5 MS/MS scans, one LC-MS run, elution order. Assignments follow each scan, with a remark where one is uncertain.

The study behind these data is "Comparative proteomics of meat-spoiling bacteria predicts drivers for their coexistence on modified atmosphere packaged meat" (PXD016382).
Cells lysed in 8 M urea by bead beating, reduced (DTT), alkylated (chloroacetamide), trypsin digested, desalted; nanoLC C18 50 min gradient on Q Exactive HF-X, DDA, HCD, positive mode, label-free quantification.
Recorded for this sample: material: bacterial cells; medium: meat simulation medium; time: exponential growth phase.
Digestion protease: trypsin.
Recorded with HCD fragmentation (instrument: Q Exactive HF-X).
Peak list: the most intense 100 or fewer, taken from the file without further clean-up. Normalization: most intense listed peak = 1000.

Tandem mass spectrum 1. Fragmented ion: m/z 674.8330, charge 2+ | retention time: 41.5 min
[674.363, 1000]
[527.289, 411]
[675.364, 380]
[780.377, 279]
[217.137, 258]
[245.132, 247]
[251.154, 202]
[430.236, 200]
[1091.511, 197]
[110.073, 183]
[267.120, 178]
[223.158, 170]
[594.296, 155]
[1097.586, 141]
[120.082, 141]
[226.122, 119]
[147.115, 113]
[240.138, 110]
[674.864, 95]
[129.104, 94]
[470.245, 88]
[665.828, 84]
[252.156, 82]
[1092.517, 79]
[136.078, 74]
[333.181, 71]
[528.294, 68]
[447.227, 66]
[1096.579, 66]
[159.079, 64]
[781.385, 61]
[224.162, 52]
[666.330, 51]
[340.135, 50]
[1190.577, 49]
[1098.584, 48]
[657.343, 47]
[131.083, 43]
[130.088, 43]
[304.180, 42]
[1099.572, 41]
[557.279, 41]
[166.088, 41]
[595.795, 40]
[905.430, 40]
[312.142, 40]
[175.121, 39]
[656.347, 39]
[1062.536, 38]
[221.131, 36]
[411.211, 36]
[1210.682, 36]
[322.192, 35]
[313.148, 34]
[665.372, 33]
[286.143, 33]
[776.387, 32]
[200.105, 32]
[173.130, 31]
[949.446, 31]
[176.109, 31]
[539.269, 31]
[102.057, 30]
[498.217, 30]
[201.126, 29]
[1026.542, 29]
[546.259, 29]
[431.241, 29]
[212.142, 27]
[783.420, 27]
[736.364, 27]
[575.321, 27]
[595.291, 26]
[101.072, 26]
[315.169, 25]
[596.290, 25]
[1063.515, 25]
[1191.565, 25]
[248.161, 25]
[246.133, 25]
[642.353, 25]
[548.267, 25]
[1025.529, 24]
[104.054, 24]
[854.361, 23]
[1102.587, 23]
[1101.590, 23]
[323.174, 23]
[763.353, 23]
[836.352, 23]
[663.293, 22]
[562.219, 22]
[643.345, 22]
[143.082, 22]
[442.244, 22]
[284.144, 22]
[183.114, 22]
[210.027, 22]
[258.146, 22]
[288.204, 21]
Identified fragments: 147.115 -> y(1) +K | 548.267 -> y(5) | 663.293 -> y(6) +D | 776.387 -> y(7) +L | 905.430 -> y(8) +E | 200.105 -> b(2) +QA | 129.104 -> y(1)-H2O | 130.088 -> y(1)-NH3 | 101.072 -> a(1) | 665.828 -> precursor-H2O^2 | 102.057 -> imm(E) | 104.054 -> imm(M) | 666.330 -> precursor-H2O^2 13C
Best candidate: QAMIELDGTENK [60%]

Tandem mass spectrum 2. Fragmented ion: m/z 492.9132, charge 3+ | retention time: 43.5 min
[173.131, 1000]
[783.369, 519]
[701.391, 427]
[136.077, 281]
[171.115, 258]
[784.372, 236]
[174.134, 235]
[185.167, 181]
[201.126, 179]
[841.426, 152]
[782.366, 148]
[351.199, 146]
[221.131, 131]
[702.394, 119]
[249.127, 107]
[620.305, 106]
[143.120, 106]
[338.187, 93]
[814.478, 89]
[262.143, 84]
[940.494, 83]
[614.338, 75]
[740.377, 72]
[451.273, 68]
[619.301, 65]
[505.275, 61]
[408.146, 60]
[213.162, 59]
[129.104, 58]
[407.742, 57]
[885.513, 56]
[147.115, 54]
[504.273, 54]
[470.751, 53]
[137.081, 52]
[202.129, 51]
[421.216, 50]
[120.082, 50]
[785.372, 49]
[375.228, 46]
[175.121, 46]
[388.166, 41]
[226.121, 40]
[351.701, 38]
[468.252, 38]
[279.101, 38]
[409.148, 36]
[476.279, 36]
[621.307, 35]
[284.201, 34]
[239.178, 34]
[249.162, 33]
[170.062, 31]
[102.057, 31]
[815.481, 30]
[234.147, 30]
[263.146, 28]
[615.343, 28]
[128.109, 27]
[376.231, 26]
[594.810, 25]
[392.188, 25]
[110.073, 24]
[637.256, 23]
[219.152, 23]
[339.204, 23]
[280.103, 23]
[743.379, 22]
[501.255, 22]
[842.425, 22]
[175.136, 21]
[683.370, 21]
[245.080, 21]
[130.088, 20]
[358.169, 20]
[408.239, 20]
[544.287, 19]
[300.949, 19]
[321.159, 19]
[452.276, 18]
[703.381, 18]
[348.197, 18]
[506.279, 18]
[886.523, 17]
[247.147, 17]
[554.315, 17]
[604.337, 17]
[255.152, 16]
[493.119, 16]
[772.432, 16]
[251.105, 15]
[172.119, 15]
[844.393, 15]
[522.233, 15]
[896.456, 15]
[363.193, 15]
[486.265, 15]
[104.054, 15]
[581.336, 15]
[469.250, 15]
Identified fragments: 175.121 -> y(1) +R | 338.187 -> y(2) +Y | 451.273 -> y(3) +I | 614.338 -> y(4) +Y | 743.379 -> y(5) +E | 251.105 -> b(2) +YS | 388.166 -> b(3) +H | 501.255 -> b(4) +I | 321.159 -> y(2)-NH3 | 363.193 -> y(5)-H2O^2 | 358.169 -> b(6)-H2O^2 | 102.057 -> imm(E) | 104.054 -> imm(M) | 110.073 -> imm(H) | 136.077 -> imm(Y) | 137.081 -> imm(Y) 13C | 452.276 -> y(3) 13C | 615.343 -> y(4) 13C
Best candidate: YSHIMTEYIYR at M+1 [90%]
Elemental formula: C68H98N16O19S; Explained intensity: 12%

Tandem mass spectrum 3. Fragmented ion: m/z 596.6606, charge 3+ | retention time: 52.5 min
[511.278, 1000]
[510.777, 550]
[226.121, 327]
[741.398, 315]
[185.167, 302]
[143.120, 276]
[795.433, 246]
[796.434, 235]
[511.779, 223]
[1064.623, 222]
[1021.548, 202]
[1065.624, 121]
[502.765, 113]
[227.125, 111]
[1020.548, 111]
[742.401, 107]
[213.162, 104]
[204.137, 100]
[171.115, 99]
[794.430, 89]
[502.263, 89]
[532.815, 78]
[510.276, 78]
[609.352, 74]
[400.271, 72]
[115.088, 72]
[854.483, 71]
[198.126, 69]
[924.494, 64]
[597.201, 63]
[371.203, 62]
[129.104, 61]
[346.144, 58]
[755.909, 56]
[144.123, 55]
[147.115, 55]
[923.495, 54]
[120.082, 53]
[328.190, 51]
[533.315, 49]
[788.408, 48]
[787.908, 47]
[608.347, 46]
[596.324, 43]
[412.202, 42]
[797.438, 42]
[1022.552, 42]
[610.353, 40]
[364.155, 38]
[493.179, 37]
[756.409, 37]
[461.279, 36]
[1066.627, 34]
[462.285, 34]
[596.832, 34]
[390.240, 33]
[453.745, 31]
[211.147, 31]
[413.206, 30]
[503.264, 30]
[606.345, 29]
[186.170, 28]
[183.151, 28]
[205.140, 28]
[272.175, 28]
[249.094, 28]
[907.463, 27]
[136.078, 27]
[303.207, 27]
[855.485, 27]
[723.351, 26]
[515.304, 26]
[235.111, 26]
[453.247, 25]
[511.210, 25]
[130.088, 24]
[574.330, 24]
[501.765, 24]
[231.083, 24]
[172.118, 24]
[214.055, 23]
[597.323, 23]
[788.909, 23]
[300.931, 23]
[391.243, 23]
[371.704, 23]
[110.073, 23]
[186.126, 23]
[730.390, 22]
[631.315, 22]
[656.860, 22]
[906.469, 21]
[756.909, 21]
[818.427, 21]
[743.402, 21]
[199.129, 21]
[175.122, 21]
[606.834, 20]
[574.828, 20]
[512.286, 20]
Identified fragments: 175.122 -> y(1) +R | 272.175 -> y(2) +P | 400.271 -> y(3) +K | 515.304 -> y(4) +D | 741.398 -> y(6) +PE | 371.203 -> y(6)^2 | 854.483 -> y(7) +L | 1064.623 -> y(9) +PL | 532.815 -> y(9)^2 | 656.860 -> y(11)^2 +TM(ox) | 730.390 -> y(12)^2 +F | 787.908 -> y(13)^2 +D | 213.162 -> b(2) +VL | 328.190 -> b(3) +D | 723.351 -> b(6) +FTM(ox) | 755.909 -> y(13)-CH4SO^2 | 185.167 -> a(2) | 596.324 -> precursor^3 | 346.144 -> int. DFT-H2O | 364.155 -> int. DFT | 120.082 -> imm(F) | 186.170 -> a(2) 13C | 371.704 -> y(6)^2 13C | 533.315 -> y(9)^2 13C | 742.401 -> y(6) 13C | 743.402 -> y(6) 13C2 | 756.409 -> y(13)-CH4SO^2 13C | 756.909 -> y(13)-CH4SO^2 13C2 | 788.408 -> y(13)^2 13C | 788.909 -> y(13)^2 13C2 | 855.485 -> y(7) 13C | 1065.624 -> y(9) 13C | 1066.627 -> y(9) 13C2
Best candidate: VLDFTM(ox)PLLPEDKPR at M+1 [99%]
Elemental formula: C81H131N19O24S; Explained intensity: 29%

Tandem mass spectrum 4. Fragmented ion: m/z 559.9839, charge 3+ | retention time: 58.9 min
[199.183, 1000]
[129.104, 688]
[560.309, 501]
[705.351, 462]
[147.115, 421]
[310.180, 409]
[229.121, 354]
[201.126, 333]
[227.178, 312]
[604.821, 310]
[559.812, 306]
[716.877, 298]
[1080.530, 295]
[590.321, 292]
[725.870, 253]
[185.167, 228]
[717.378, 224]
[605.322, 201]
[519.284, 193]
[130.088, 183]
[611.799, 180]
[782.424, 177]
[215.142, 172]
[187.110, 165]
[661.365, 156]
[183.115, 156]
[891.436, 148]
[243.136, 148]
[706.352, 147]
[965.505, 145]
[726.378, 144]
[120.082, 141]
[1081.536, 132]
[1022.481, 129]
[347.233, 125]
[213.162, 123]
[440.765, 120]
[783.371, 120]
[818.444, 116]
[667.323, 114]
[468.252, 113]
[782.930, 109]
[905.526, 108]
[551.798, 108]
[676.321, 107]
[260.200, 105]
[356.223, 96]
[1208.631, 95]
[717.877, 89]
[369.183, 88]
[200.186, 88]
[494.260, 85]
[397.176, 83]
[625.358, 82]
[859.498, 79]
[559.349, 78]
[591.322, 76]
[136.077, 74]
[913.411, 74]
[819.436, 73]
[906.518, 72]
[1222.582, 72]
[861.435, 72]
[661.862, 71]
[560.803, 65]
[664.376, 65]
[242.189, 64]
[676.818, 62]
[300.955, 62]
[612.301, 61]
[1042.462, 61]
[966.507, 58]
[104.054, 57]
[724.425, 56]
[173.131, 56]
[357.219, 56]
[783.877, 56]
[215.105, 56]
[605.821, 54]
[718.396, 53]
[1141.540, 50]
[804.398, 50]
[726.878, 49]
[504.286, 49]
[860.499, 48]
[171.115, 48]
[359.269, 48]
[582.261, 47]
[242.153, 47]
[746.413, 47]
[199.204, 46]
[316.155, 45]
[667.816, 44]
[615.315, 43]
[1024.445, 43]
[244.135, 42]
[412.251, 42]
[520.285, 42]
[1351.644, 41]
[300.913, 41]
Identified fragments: 147.115 -> y(1) +K | 260.200 -> y(2) +I | 347.233 -> y(3) +S | 519.284 -> y(5) +GD | 590.321 -> y(6) +A | 705.351 -> y(7) +D | 965.505 -> y(9) +FL | 1080.530 -> y(10) +D | 1208.631 -> y(11) +K | 604.821 -> y(11)^2 | 661.365 -> y(12)^2 +I | 782.424 -> y(14)^2 +LE | 227.178 -> b(2) +LL | 356.223 -> b(3) +E | 859.498 -> b(7) | 129.104 -> y(1)-H2O | 130.088 -> y(1)-NH3 | 242.189 -> y(2)-H2O | 716.877 -> y(13)-H2O^2 | 199.183 -> a(2) | 173.131 -> int. SI-CO | 183.115 -> int. SI-H2O | 201.126 -> int. SI | 215.142 -> int. LE-CO | 229.121 -> int. LD | 243.136 -> int. LE | 244.135 -> int. KD | 316.155 -> int. DSI | 357.219 -> int. IKD | 504.286 -> int. IKDF | 120.082 -> imm(F) | 200.186 -> a(2) 13C | 520.285 -> y(5) 13C | 591.322 -> y(6) 13C | 605.322 -> y(11)^2 13C | 605.821 -> y(11)^2 13C2 | 661.862 -> y(12)^2 13C | 706.352 -> y(7) 13C | 717.378 -> y(13)-H2O^2 13C | 717.877 -> y(13)-H2O^2 13C2 | 782.930 -> y(14)^2 13C | 860.499 -> b(7) 13C | 966.507 -> y(9) 13C | 1081.536 -> y(10) 13C
Best candidate: LLEIKDFLDAGDSIK at M+1 [99%]
Elemental formula: C76H125N17O25; Explained intensity: 60%

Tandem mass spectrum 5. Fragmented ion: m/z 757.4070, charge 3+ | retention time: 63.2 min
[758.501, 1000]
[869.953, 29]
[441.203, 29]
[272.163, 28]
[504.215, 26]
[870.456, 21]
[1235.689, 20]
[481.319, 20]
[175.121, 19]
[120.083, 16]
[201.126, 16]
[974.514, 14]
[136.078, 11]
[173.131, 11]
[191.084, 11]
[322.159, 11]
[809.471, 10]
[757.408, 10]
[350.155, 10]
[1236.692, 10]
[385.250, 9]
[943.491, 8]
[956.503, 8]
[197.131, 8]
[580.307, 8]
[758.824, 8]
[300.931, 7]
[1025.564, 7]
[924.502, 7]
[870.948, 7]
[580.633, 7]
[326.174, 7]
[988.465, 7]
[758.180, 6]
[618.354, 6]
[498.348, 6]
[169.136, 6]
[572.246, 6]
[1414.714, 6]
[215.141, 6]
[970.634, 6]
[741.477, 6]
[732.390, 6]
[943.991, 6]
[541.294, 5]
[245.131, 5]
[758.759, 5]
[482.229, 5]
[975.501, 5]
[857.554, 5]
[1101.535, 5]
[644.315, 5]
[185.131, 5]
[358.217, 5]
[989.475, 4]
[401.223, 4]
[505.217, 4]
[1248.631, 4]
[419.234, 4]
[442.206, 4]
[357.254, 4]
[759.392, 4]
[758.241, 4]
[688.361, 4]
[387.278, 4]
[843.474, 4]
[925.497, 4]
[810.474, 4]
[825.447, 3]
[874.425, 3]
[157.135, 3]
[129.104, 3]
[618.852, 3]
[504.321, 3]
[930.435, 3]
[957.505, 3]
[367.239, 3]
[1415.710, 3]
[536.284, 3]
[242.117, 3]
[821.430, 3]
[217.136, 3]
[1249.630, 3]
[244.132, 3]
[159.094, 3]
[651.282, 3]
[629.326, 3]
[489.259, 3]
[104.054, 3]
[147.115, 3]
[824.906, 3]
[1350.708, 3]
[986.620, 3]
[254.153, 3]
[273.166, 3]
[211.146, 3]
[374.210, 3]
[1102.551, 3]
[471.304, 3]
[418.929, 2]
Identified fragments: 175.121 -> y(1) +R | 387.278 -> y(3) +VI | 809.471 -> y(7) | 924.502 -> y(8) +N(deam) | 1025.564 -> y(9) +T | 1235.689 -> y(11) +PL | 618.354 -> y(11)^2 | 1350.708 -> y(12) +D | 821.430 -> y(15)^2 +GSF | 869.953 -> y(16)^2 +P | 943.491 -> y(17)^2 +F | 201.126 -> b(2) +SI | 272.163 -> b(3) +A | 385.250 -> b(4) +L | 254.153 -> b(3)-H2O | 367.239 -> b(4)-H2O | 173.131 -> a(2) | 357.254 -> a(4) | 757.408 -> precursor^3 | 242.117 -> int. PGS | 326.174 -> int. DPL | 358.217 -> int. LFP | 504.215 -> int. PGSFD | 120.083 -> imm(F) | 273.166 -> b(3) 13C | 505.217 -> int. PGSFD 13C | 618.852 -> y(11)^2 13C | 810.474 -> y(7) 13C | 870.456 -> y(16)^2 13C | 943.991 -> y(17)^2 13C | 1236.692 -> y(11) 13C
Best candidate: SIALFPGSFDPLTN(deam)GHLDVIR [99%]
Elemental formula: C104H160N26O31; Explained intensity: 18%